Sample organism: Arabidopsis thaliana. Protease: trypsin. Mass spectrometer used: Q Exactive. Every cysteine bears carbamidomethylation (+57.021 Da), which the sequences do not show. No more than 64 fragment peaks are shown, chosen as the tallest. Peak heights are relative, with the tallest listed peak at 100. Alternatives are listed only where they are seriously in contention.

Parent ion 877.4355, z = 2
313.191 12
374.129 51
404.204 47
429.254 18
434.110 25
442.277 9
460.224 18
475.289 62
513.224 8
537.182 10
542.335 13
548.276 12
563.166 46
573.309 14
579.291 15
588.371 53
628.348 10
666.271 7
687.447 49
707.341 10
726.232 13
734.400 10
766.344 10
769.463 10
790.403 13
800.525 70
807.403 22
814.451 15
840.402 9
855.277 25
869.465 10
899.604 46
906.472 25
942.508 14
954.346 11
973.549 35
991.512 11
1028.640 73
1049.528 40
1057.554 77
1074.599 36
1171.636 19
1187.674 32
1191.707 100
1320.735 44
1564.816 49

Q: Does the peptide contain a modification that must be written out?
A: Yes. Modification(s): acetylation on the N-terminus and oxidation on M1.

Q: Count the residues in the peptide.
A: Length: 15 residues.

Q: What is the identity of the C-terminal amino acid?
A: Lysine (K).

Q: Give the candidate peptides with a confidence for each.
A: [+42.0106]-M[+15.9949]DEEYEVIVLGTGLK
Probability correct: 99%

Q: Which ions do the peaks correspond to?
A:
ion	m/z
y5	475.289
int. DEEY	537.182
b4	563.166
y6	588.371
y7	687.447
b5	726.232
y8	800.525
b6	855.277
y9	899.604
b7	954.346
y10	1028.640
y11	1191.707
y12	1320.735
y14	1564.816

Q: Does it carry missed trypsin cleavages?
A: Zero.